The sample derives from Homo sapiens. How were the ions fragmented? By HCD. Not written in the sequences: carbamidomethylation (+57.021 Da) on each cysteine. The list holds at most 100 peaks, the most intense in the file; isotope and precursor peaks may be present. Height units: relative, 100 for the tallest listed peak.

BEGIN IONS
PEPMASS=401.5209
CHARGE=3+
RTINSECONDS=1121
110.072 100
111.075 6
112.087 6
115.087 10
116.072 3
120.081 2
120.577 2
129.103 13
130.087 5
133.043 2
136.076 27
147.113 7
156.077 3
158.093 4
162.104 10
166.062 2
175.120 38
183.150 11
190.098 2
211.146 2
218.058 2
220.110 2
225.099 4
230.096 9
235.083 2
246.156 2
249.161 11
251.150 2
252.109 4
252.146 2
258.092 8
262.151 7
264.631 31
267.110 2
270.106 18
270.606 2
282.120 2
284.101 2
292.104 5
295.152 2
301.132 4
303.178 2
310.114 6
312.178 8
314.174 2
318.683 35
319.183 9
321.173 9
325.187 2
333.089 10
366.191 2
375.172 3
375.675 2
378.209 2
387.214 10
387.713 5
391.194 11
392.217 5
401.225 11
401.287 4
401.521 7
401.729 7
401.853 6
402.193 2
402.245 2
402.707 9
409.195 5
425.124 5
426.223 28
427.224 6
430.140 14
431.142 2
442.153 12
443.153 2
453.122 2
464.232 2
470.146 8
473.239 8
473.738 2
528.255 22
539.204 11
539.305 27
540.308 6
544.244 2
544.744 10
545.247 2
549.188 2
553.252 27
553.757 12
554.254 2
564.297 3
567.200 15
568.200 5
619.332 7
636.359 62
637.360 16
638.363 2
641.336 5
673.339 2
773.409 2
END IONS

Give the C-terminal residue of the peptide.
Arginine (R).

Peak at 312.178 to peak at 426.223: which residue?
With a residue mass of 114.043, asparagine (N) matches the gap of 114.045.

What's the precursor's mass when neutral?
The neutral mass is 1201.541 Da, from (m/z − 1.00728) × 3.

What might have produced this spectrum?
  PCGDHPLNHR (prob. 99%)

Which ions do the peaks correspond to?
Imm-H at 110.072; y5+ at 636.359; y1+ at 175.120; y5++ at 318.683; y3+ at 426.223; y9++ at 553.252; y4+ at 539.305; y5+ 13C at 637.360; b5+ at 567.200; b4+ at 430.140; y9++ 13C at 553.757; a5+ at 539.204; PL-CO internal at 183.150; y6++ at 387.214; CGD internal at 333.089; y9-NH3++ at 544.744; y5++ 13C at 319.183; a2+ at 230.096; y8++ at 473.239; b2+ at 258.092; CGDH internal at 470.146; y2+ at 312.178; parent+++ at 401.521; y5-NH3+ at 619.332; parent+++ 13C at 401.853; GDH internal at 310.114; Imm-H 13C at 111.075; y4+ 13C at 540.308; Imm-R-NH3 at 112.087; y3+ 13C at 427.224; y6++ 13C at 387.713; b5+ 13C at 568.200; y3-NH3+ at 409.195; y1-NH3+ at 158.093; NH internal at 252.109; y9++ 13C2 at 554.254; y9-H2O++ at 544.244; b5++ at 284.101; PL internal at 211.146; y8++ 13C at 473.738; b4+ 13C at 431.142; b5-H2O+ at 549.188; CG internal at 218.058; Imm-C(cam) at 133.043; PLN internal at 325.187; y5+ 13C2 at 638.363; y2-NH3+ at 295.152; y6+ at 773.409; y9-NH3++ 13C at 545.247; y8-H2O++ at 464.232

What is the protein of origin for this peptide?
LIM domain-containing protein 1 (LIMD1, Q9UGP4), residues 221 to 230.

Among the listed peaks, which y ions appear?
y1, y2, y3, y4, y5, y6, y8 and y9.